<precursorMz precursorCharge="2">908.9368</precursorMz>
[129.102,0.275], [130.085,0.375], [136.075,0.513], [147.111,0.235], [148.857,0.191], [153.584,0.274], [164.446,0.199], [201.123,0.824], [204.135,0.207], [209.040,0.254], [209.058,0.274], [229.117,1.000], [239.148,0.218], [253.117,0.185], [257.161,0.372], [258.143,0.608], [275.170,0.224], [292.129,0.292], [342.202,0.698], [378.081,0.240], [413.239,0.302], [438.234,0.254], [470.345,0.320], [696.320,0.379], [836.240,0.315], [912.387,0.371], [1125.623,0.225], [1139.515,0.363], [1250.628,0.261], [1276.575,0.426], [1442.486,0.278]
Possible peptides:
1. DLIAQHNLTDEEYQK - 0.99
Mods: none | Monoisotopic mass: 1815.8639 Da | Cleavages seen: 10 of 14 | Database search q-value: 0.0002 | Source protein: Phosphoribosylformylglycinamidine synthase subunit PurL (purL, A0A0K2G9U4) | Position in protein: 6-20 | Taxon: Nitrospira moscoviensis | Observed mass: 1815.859 Da | Stretches of unproven order: D1-L2, N7-L8, T9-D10
What each peak is:
[129.102,0.275] = y1-H2O, [130.085,0.375] = y1-NH3, [136.075,0.513] = immonium Y, [147.111,0.235] = y1, [148.857,0.191] = ?, [153.584,0.274] = ?, [164.446,0.199] = ?, [201.123,0.824] = a2, [204.135,0.207] = ?, [209.040,0.254] = ?, [209.058,0.274] = ?, [229.117,1.000] = b2, [239.148,0.218] = ?, [253.117,0.185] = ?, [257.161,0.372] = y2-H2O, [258.143,0.608] = y2-NH3, [275.170,0.224] = y2, [292.129,0.292] = int(YQ), [342.202,0.698] = b3, [378.081,0.240] = ?, [413.239,0.302] = b4, [438.234,0.254] = y3, [470.345,0.320] = ?, [696.320,0.379] = y5, [836.240,0.315] = ?, [912.387,0.371] = y7, [1125.623,0.225] = ?, [1139.515,0.363] = y9, [1250.628,0.261] = ?, [1276.575,0.426] = y10, [1442.486,0.278] = ?

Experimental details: Sample: Nitrospira moscoviensis. The sample: run type: fraction series; strain: M-1; genome: NZ_CP011801.1; material: cells; medium: NOB mineral salts medium with nitrite; setting: membrane bioreactor, steady state; extract: soluble protein fraction, high pH reversed-phase fractionated; fraction: high pH fraction 2. Proteins were cut into peptides with trypsin. For these measurements the instrument was Q Exactive.